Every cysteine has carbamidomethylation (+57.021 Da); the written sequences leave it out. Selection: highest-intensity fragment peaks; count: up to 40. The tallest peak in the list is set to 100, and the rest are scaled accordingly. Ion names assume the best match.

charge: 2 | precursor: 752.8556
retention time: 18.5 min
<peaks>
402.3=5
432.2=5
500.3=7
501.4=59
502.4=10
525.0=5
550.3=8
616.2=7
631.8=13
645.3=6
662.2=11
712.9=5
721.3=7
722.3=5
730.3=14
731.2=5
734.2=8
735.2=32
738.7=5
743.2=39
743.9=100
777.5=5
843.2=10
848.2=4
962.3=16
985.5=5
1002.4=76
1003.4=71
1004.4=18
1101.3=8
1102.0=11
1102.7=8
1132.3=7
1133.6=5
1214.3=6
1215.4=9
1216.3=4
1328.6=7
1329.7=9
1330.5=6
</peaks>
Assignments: y3 432.2; b4-H2O 525.0; y9++ 550.3; y10++ 631.8; y5-NH3 645.3; y5 662.2; prec-H2O++ 743.9; b7 843.2; y7 848.2; y8 962.3
Sequence: ELYHNADMVQER
Certainty: 0.90
Chemical formula: C63H97N19O22S
Monoisotopic mass: 1503.6776 Da
Intensity explained: 28%
Bond coverage: 6 of 11
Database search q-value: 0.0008
Source protein: CTP synthase (pyrG, A0A2T5IF39)
Organism: Trichococcus patagoniensis
Measured neutral mass: 1503.697 Da

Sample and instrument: The sample comes from Trichococcus patagoniensis. Experimental condition: strain: DSM 18806T; material: cells; treatment: growth at 30 °C; extract: French press lysate, in-gel tryptic digest; fraction: gel slice a. Proteins were subjected to digestion with trypsin. Fragmentation by CID; spectra measured on LTQ Orbitrap. Fragment tolerance: 0.5 m/z.